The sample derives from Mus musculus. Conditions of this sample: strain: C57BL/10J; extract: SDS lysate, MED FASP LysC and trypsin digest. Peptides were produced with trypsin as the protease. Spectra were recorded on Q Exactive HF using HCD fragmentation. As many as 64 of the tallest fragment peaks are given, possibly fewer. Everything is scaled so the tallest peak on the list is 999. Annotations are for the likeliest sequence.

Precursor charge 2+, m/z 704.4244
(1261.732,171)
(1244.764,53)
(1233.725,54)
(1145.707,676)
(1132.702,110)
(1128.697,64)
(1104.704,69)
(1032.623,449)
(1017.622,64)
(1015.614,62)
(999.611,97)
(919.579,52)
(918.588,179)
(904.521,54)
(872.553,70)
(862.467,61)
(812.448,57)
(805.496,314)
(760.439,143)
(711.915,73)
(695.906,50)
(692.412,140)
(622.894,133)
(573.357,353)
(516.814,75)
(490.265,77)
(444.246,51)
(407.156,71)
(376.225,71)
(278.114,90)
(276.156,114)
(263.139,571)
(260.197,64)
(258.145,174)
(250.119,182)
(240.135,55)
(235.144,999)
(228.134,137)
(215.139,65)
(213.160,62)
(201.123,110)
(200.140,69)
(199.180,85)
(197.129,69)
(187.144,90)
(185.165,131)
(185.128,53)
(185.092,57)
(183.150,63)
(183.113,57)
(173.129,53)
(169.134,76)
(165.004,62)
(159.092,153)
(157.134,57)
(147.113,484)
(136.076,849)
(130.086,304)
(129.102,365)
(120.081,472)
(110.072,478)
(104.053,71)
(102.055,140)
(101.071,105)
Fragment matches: a2 = 235.144, Y immonium = 136.076, y9 = 1145.707, b2 = 263.139, y1 = 147.113, F immonium = 120.081, y8 = 1032.623, y1-H2O = 129.102, y9++ = 573.357, y6 = 805.496, y1-NH3 = 130.086, y7 = 918.588, y2-H2O = 258.145, b10 = 1261.732, E immonium = 102.055, y5 = 692.412, internal-LN = 228.134, y10++ = 622.894, internal-VL-CO = 185.165, y2 = 276.156, b9 = 1132.702, b4 = 490.265, y8++ = 516.814, b3 = 376.225, a9 = 1104.704, internal-LN-CO = 200.140, internal-VL = 213.160, y10 = 1244.764, precursor-NH3++ = 695.906
Peptide: YVLNIIRFLEK
Assignment confidence: confident, 99%
Could also be: none found
Modifications: none
Chemical formula: C68H110N16O16
Calculated mass: 1406.8286 Da
Precursor error: +4.0 ppm
Explained intensity: 72%
Bonds covered: 8 of 10
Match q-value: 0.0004
Protein: Sodium/potassium-transporting ATPase subunit beta-1 (Atp1b1, P14094)
Organism: Mus musculus
Residues whose order the peaks leave open: R7-L9